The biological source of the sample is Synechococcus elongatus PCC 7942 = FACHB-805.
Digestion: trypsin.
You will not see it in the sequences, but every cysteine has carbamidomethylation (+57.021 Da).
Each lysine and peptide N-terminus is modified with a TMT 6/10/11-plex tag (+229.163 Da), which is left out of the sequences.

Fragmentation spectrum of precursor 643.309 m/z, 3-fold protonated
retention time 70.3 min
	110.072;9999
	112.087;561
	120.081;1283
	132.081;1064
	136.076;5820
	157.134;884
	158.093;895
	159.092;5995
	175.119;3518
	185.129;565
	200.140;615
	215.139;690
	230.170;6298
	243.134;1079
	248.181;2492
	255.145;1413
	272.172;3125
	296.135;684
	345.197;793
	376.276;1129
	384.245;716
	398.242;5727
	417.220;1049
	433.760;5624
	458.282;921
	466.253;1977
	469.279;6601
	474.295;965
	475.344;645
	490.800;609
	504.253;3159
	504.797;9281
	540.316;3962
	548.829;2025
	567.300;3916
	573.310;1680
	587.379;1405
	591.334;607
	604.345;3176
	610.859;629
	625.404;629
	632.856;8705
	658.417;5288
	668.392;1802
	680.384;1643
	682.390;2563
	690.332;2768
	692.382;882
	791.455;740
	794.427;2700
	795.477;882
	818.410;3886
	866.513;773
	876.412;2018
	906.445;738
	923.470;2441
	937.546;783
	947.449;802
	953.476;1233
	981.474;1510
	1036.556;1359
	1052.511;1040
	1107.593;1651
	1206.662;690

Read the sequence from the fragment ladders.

The precursor sits at m/z 643.309 with charge 3+, so the neutral mass is 1926.905 Da.

y series from the C-terminal end, starting value H2O + H+ (19.018):
y1 175.119: +156.101 = R
y(n) 417.220: +242.101 = a gap that could be N + Q
y(n) 504.253: +87.033 = S
y(n) 690.332: +186.079 = W
y(n) 876.412: +186.080 = W
y(n) 947.449: +71.037 = A
End of the y ladder to MH+: 980.46 = a gap of unknown composition

The b series is read from the N-terminus and starts from a proton (1.007):
b1 345.197: +344.190 = D with the terminal +229.16
b2 458.282: +113.085 = L/I
b3 573.310: +115.028 = D
b(n) 818.410: +245.100 = a gap that could be M + N
b(n) 981.474: +163.064 = Y
b(n) 1052.511: +71.037 = A

These steps get as far as DLD<gap 245.100>YAWWS<gap 242.101>R, leaving the gaps open. Any L could be I.

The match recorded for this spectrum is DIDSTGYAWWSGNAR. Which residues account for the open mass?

STG accounts for the 245.100 gap (calc. 245.101).
GNA accounts for the 242.101 gap (calc. 242.102).
Whole peptide: calculated 1926.906 Da, measured 1926.905.

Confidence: confident, 99%
Peaks accounted for: immonium R-17 (112.087); immonium Y (136.076); y1-17 (158.093); immonium W (159.092); y1 (175.119); intact tag (230.170); b1 (345.197); y4 (417.220); b2 (458.282); y5 (504.253); b3 (573.310); y6 (690.332); b6 (818.410); y7 (876.412); y8 (947.449); a7 (953.476); b7 (981.474); b8 (1052.511)
Likely also present: LMLAHAAAAQGVVAIENITGHPR (4+), giving y2 (272.172); y4 (466.253); b2 (474.295); y5 (567.300); b3 (587.379); b4 (658.417); y6 (680.384); y7 (794.427); b5 (795.477); b6 (866.513); y8 (923.470); b7 (937.546); y9 (1036.556); y10 (1107.593); y11 (1206.662)